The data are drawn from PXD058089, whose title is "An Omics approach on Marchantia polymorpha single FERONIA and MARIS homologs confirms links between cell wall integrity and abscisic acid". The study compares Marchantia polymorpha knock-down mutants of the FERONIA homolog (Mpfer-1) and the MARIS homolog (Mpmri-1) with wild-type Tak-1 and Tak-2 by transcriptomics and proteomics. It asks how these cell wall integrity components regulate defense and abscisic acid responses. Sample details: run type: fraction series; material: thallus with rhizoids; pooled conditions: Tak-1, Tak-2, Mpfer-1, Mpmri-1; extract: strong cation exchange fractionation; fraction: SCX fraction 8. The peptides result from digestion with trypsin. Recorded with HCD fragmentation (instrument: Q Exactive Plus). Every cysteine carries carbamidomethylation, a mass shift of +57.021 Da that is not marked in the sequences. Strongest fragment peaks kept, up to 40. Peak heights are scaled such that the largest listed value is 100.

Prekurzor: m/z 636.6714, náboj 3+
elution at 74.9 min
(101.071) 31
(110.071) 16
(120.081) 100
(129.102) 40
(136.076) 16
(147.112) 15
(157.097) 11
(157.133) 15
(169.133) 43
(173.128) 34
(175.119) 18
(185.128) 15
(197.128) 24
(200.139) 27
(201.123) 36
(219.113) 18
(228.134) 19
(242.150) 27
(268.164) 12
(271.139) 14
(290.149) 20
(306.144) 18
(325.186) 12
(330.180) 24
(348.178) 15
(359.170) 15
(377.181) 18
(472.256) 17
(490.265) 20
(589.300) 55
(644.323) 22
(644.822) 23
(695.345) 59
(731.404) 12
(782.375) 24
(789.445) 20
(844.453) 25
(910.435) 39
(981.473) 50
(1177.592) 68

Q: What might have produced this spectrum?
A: LSFAALQPVAGASPGEQHK
Assignment confidence: 99%
Other possibilities: none close

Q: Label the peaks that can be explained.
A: imm Q at 101.071; imm H at 110.071; imm F at 120.081; y1-H2O at 129.102; y1 at 147.112; int(AL-CO) at 157.133; int(PV-CO) at 169.133; a2 at 173.128; int(AL) at 185.128; int(PV) at 197.128; b2 at 201.123; int(FA) at 219.113; int(VAG) at 228.134; int(LQ) at 242.150; int(PVA) at 268.164; y4++ at 271.139; int(FAA) at 290.149; int(SFA) at 306.144; int(QPV) at 325.186; b3-H2O at 330.180; y6++ at 348.178; int(SFAA) at 377.181; b5-H2O at 472.256; b5 at 490.265; y12++ at 589.300; y13-H2O++ at 644.323; y13-NH3++ at 644.822; y6 at 695.345; b7 at 731.404; y7 at 782.375; y9 at 910.435; y10 at 981.473; y12 at 1177.592

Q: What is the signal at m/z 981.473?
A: m/z 981.473 is due to y10, that is, the last 10 residues (AGASPGEQHK), charge 1+.

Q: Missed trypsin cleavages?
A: None present.

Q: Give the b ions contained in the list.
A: b2, b5 and b7.